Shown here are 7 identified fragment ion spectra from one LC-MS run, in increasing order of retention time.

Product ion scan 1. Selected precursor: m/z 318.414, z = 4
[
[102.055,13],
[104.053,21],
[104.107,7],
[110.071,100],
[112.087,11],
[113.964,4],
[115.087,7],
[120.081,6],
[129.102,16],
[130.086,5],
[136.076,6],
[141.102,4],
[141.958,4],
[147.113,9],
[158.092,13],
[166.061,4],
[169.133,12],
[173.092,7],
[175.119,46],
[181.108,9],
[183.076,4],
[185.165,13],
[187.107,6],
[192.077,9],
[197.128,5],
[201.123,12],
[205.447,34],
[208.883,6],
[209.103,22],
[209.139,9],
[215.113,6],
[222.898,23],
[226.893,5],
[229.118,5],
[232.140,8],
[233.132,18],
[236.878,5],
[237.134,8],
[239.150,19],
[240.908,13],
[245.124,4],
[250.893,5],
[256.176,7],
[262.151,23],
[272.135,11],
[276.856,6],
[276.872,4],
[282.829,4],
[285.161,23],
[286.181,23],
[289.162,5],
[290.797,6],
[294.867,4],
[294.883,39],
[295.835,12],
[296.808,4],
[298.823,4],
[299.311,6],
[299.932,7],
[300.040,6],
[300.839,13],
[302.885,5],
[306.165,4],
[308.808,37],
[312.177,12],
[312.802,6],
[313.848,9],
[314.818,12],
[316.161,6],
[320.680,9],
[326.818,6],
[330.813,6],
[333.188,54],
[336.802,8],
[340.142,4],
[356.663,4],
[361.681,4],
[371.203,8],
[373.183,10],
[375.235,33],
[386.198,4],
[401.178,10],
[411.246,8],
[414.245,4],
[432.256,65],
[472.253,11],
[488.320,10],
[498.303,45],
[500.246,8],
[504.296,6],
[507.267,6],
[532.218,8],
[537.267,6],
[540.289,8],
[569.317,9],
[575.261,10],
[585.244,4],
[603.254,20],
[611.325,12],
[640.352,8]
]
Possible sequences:
* VRDEMAHVTGR (confident)
Elemental formula: C51H87N19O17S; Theoretical neutral mass: 1269.6248 Da; Explained intensity: 38%; Order not fixed by the main ion series: V1-R2
Fragment assignments: [(175.119, "y(1)"), (232.140, "y(2)"), (333.188, "y(3)"), (432.256, "y(4)"), (569.317, "y(5)"), (285.161, "y(5)²⁺"), (640.352, "y(6)"), (320.680, "y(6)²⁺"), (386.198, "y(7)²⁺"), (256.176, "b(2)"), (371.203, "b(3)"), (500.246, "b(4)"), (158.092, "y(1)-NH3"), (215.113, "y(2)-NH3"), (316.161, "y(3)-NH3"), (414.245, "y(4)-H2O"), (239.150, "b(2)-NH3"), (120.081, "b(2)-NH3²⁺"), (472.253, "a(4)"), (340.142, "internal-MAH"), (401.178, "internal-RDE"), (532.218, "internal-RDEM"), (102.055, "imm E"), (104.053, "imm M"), (110.071, "imm H"), (112.087, "imm R-NH3")]

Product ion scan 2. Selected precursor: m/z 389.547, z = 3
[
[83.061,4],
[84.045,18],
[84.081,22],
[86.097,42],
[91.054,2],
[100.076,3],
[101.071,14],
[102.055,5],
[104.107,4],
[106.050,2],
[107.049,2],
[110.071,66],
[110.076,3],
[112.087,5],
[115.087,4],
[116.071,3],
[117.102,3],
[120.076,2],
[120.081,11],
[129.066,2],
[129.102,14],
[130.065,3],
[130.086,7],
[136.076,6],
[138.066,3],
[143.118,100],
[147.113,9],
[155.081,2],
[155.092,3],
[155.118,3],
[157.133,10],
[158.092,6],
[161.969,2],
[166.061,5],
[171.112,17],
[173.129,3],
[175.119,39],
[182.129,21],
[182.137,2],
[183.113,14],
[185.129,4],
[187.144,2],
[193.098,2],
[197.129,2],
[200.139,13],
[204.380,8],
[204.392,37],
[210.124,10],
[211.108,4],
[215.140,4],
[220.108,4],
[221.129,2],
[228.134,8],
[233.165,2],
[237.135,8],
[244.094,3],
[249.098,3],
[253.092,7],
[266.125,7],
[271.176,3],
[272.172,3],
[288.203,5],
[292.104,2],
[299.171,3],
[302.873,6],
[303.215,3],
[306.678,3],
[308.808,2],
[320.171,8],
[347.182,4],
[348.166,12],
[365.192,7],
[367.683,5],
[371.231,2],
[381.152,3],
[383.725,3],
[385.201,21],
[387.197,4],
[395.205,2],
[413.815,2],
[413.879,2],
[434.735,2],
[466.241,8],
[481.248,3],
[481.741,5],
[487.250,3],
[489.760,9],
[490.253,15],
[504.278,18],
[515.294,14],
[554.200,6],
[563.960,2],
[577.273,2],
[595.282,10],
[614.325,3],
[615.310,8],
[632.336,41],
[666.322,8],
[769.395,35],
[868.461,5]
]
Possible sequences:
* AVQVHQDTLR (confident)
Elemental formula: C49H83N17O16; Theoretical neutral mass: 1165.6204 Da; Explained intensity: 58%; Order not fixed by the main ion series: A1-V2, D7-T8
Fragment assignments: [(175.119, "y(1)"), (288.203, "y(2)"), (504.278, "y(4)"), (632.336, "y(5)"), (769.395, "y(6)"), (385.201, "y(6)²⁺"), (868.461, "y(7)"), (434.735, "y(7)²⁺"), (171.112, "b(2)"), (299.171, "b(3)"), (158.092, "y(1)-NH3"), (487.250, "y(4)-NH3"), (614.325, "y(5)-H2O"), (615.310, "y(5)-NH3"), (489.760, "y(8)-H2O²⁺"), (490.253, "y(8)-NH3²⁺"), (143.118, "a(2)"), (271.176, "a(3)"), (187.144, "internal-TL-CO"), (197.129, "internal-TL-H2O"), (200.139, "internal-VQ-CO"), (215.140, "internal-TL"), (228.134, "internal-VQ"), (237.135, "internal-VH"), (244.094, "internal-QD"), (266.125, "internal-HQ"), (365.192, "internal-QVH"), (381.152, "internal-HQD"), (84.045, "imm Q-NH3"), (86.097, "imm L/I"), (101.071, "imm Q"), (110.071, "imm H"), (112.087, "imm R-NH3")]

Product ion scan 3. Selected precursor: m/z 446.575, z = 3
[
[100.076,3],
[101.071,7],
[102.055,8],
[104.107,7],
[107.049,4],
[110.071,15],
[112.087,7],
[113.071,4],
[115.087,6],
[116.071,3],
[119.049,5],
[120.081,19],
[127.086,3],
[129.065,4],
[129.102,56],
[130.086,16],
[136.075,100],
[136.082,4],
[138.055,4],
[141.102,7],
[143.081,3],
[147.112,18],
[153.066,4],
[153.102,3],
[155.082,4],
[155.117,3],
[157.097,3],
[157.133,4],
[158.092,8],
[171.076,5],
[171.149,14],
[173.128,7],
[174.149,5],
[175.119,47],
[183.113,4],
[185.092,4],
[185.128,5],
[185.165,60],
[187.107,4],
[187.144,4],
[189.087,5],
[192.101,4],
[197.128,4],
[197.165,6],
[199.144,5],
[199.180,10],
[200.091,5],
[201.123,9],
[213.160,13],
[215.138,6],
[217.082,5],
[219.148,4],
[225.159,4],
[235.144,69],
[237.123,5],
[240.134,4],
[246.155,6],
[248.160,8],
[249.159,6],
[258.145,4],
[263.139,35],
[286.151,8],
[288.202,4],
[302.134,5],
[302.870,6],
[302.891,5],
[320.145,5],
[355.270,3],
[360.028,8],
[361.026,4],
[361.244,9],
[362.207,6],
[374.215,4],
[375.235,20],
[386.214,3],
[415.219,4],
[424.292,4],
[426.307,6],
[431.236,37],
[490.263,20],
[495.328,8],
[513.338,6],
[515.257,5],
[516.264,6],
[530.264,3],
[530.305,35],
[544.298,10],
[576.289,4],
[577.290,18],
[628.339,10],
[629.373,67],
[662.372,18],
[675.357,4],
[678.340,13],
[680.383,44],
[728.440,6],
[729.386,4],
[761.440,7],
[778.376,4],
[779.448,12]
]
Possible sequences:
* KLIASM(+15.99)TSDSLR (probable)
Elemental formula: C55H100N16O20S; Theoretical neutral mass: 1336.7021 Da; Explained intensity: 15%; Order not fixed by the main ion series: K1-I3
Fragment assignments: [(175.119, "y(1)"), (288.202, "y(2)"), (375.235, "y(3)"), (490.263, "y(4)"), (577.290, "y(5)"), (678.340, "y(6)"), (355.270, "b(3)"), (426.307, "b(4)"), (513.338, "b(5)"), (158.092, "y(1)-NH3"), (237.123, "y(4)-NH3²⁺"), (225.159, "b(2)-NH3"), (495.328, "b(5)-H2O"), (112.087, "imm R-NH3")]

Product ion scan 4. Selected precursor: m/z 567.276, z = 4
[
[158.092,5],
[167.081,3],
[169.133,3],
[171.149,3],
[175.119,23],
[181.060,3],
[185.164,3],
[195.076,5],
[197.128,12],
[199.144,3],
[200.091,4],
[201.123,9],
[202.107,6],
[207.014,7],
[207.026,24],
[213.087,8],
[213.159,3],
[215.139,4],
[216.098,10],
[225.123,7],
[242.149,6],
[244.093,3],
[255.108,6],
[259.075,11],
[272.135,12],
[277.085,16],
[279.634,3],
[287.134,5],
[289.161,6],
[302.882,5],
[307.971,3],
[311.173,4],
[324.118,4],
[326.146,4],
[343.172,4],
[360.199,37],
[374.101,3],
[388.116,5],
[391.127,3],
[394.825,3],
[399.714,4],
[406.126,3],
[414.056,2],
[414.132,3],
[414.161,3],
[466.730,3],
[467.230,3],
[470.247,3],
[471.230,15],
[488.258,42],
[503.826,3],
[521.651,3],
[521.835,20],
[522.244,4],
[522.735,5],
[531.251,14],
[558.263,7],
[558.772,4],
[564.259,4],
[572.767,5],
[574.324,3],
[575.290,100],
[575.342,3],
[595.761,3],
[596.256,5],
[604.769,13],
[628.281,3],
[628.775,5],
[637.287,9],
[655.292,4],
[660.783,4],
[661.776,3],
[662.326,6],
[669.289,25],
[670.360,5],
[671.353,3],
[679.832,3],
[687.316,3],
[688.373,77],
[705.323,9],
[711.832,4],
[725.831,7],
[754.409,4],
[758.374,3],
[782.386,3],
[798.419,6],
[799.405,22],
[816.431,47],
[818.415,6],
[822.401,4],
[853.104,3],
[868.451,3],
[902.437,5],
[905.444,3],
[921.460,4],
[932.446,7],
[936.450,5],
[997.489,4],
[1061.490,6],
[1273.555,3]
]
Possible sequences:
* KKM(+15.99)EGDLNEM(+15.99)EIQLSQANR (confident)
Elemental formula: C91H156N28O35S2; Theoretical neutral mass: 2265.0729 Da; Explained intensity: 71%; Order not fixed by the main ion series: K1-D6
Fragment assignments: [(175.119, "y(1)"), (289.161, "y(2)"), (360.199, "y(3)"), (488.258, "y(4)"), (575.290, "y(5)"), (688.373, "y(6)"), (816.431, "y(7)"), (705.323, "b(6)"), (818.415, "b(7)"), (932.446, "b(8)"), (466.730, "b(8)²⁺"), (1061.490, "b(9)"), (531.251, "b(9)²⁺"), (604.769, "b(10)²⁺"), (669.289, "b(11)²⁺"), (725.831, "b(12)²⁺"), (158.092, "y(1)-NH3"), (272.135, "y(2)-NH3"), (343.172, "y(3)-NH3"), (470.247, "y(4)-H2O"), (471.230, "y(4)-NH3"), (558.263, "y(5)-NH3"), (279.634, "y(5)-NH3²⁺"), (670.360, "y(6)-H2O"), (671.353, "y(6)-NH3"), (798.419, "y(7)-H2O"), (799.405, "y(7)-NH3"), (399.714, "y(7)-H2O²⁺"), (687.316, "b(6)-H2O"), (754.409, "b(7)-CH4SO"), (868.451, "b(8)-CH4SO"), (997.489, "b(9)-CH4SO"), (522.244, "b(9)-H2O²⁺"), (522.735, "b(9)-NH3²⁺"), (595.761, "b(10)-H2O²⁺"), (596.256, "b(10)-NH3²⁺"), (201.123, "internal-LS"), (216.098, "internal-SQ"), (242.149, "internal-IQ"), (244.093, "internal-NE"), (259.075, "internal-M(+15.99)E-H2O"), (277.085, "internal-M(+15.99)E"), (287.134, "internal-SQA"), (388.116, "internal-EM(+15.99)E-H2O"), (391.127, "internal-NEM(+15.99)"), (406.126, "internal-EM(+15.99)E"), (467.230, "b(8)²⁺ M+1")]

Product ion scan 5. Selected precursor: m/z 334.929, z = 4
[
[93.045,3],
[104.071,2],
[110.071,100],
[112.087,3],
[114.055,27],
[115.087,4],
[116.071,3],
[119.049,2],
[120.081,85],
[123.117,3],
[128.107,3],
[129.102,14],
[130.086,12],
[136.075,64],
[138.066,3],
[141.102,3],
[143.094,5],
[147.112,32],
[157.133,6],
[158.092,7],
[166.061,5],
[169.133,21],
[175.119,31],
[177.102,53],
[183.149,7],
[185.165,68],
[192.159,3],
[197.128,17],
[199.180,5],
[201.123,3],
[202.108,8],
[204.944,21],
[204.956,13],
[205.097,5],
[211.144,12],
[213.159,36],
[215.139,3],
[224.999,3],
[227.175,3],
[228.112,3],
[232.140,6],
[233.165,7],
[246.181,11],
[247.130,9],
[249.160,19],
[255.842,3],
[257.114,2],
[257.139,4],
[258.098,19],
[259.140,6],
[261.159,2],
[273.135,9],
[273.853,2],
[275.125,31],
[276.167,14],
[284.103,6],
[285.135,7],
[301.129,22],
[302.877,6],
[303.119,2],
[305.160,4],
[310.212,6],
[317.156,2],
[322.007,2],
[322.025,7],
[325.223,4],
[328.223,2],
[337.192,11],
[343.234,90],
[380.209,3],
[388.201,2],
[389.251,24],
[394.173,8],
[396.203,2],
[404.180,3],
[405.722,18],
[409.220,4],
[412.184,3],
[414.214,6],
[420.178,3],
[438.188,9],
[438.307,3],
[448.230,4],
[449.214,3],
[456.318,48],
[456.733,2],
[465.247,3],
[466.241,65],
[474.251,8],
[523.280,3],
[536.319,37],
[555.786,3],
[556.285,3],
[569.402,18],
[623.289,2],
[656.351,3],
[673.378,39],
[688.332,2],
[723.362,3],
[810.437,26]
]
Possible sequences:
* (+42.01)-ALYHHHFITR (confident)
Elemental formula: C63H89N19O14; Theoretical neutral mass: 1335.6836 Da; Explained intensity: 39%; Order not fixed by the main ion series: none
Fragment assignments: [(175.119, "y(1)"), (276.167, "y(2)"), (389.251, "y(3)"), (536.319, "y(4)"), (673.378, "y(5)"), (337.192, "y(5)²⁺"), (810.437, "y(6)"), (405.722, "y(6)²⁺"), (474.251, "y(7)²⁺"), (555.786, "y(8)²⁺"), (114.055, "b(1)"), (388.201, "b(9)³⁺"), (158.092, "y(1)-NH3"), (259.140, "y(2)-NH3"), (656.351, "y(5)-NH3"), (465.247, "y(7)-H2O²⁺"), (412.184, "internal-HHH"), (414.214, "internal-LYH"), (438.188, "internal-YHH"), (110.071, "imm H"), (112.087, "imm R-NH3"), (120.081, "imm F"), (136.075, "imm Y"), (556.285, "y(8)²⁺ M+1")]

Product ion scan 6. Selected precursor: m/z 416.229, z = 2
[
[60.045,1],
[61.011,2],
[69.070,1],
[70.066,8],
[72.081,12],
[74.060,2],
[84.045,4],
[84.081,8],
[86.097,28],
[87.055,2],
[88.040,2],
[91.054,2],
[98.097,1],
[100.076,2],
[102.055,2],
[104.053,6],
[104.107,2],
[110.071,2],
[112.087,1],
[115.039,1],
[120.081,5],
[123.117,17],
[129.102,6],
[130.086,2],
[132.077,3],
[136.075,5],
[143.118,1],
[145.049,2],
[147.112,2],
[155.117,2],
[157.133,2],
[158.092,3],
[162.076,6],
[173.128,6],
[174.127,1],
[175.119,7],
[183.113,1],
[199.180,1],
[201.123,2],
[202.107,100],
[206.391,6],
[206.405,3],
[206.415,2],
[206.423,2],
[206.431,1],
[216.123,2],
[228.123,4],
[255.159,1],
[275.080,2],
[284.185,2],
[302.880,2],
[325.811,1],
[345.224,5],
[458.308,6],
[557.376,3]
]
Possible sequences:
* NC(+57.02)VLGLR (probable)
Elemental formula: C34H62N12O10S; Theoretical neutral mass: 830.4433 Da; Explained intensity: 22%; Order not fixed by the main ion series: N1-C2, G5-L6
Fragment assignments: [(175.119, "y(1)"), (345.224, "y(3)"), (458.308, "y(4)"), (557.376, "y(5)"), (275.080, "b(2)"), (158.092, "y(1)-NH3"), (87.055, "a(1)"), (72.081, "imm V"), (86.097, "imm L/I"), (112.087, "imm R-NH3")]

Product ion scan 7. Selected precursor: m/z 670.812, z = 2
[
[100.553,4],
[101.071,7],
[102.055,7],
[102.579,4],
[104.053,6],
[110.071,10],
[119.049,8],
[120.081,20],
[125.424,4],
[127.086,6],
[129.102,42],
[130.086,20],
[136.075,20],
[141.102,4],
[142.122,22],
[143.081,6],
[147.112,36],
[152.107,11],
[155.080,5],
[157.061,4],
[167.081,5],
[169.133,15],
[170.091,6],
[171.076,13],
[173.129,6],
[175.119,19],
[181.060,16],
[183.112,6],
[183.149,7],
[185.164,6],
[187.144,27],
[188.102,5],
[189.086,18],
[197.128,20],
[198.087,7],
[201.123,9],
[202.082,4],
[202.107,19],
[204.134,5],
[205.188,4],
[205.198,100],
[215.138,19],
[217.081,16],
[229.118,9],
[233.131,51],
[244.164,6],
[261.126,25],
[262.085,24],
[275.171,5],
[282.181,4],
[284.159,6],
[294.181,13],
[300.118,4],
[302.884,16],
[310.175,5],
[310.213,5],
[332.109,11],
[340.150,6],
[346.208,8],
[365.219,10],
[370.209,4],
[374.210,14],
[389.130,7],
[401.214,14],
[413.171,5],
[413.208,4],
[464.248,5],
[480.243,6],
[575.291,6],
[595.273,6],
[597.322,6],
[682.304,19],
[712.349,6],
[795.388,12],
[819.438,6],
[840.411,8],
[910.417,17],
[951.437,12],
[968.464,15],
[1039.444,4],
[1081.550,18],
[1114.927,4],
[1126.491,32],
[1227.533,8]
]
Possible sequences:
* LTSEDLSDDAFK (confident)
Elemental formula: C57H89N13O24; Theoretical neutral mass: 1339.6143 Da; Explained intensity: 33%; Order not fixed by the main ion series: none
Fragment assignments: [(147.112, "y(1)"), (294.181, "y(2)"), (365.219, "y(3)"), (480.243, "y(4)"), (595.273, "y(5)"), (682.304, "y(6)"), (795.388, "y(7)"), (910.417, "y(8)"), (1039.444, "y(9)"), (1126.491, "y(10)"), (1227.533, "y(11)"), (215.138, "b(2)"), (129.102, "y(1)-H2O"), (130.086, "y(1)-NH3"), (197.128, "b(2)-H2O"), (284.159, "b(3)-H2O"), (413.208, "b(4)-H2O"), (187.144, "a(2)"), (332.109, "internal-SED"), (389.130, "internal-SDDA"), (102.055, "imm E"), (120.081, "imm F")]
Further peaks fit a co-eluting peptide: M(+15.99)LLQQDLSSYK, charge 2, m/z 671.34; its peaks: b(2) 261.126, y(2) 310.175, b(3) 374.210, y(5) 597.322, y(6) 712.349, y(7) 840.411, y(8) 968.464, y(9) 1081.550

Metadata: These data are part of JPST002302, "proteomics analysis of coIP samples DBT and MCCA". The sample is from Mus musculus. Sample conditions: genotype: wild type; treatment: IgG control pull-down. Proteins were subjected to digestion with trypsin. Data were collected with HCD fragmentation on Q Exactive.